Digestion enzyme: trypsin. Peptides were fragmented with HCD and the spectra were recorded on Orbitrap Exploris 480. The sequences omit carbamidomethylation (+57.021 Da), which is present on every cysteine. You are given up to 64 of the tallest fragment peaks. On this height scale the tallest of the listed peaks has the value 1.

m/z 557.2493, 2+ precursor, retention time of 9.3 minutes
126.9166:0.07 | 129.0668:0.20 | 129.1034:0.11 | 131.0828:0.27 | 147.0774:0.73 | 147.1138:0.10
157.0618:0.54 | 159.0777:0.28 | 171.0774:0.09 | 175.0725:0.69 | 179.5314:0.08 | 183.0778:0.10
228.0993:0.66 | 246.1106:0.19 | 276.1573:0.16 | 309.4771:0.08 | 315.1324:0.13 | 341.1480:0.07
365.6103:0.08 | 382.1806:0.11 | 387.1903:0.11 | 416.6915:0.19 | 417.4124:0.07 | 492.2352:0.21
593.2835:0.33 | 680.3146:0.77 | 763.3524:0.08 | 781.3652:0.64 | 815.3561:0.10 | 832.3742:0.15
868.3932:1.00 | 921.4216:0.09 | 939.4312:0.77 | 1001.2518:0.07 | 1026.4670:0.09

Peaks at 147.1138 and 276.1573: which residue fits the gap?
The peaks are 129.0435 apart, matching glutamate (E) with residue mass 129.0426.

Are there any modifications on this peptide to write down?
No, none.

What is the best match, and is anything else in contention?
SSASTSTSEEK 99%

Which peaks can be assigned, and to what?
  129.1034 y1-H2O
  131.0828 internal SA-CO
  147.0774 a2
  147.1138 y1
  157.0618 b2-H2O
  159.0777 internal SA
  175.0725 b2
  228.0993 b3-H2O
  246.1106 b3
  276.1573 y2
  315.1324 b4-H2O
  382.1806 y7-H2O^2
  387.1903 y3-H2O
  492.2352 y4
  593.2835 y5
  680.3146 y6
  763.3524 y7-H2O
  781.3652 y7
  868.3932 y8
  921.4216 y9-H2O
  939.4312 y9
  1026.4670 y10

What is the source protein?
AT-rich interactive domain-containing protein 4A isoform X2 (LOC113504862, A0A7E5WQX1), residues 547 to 557.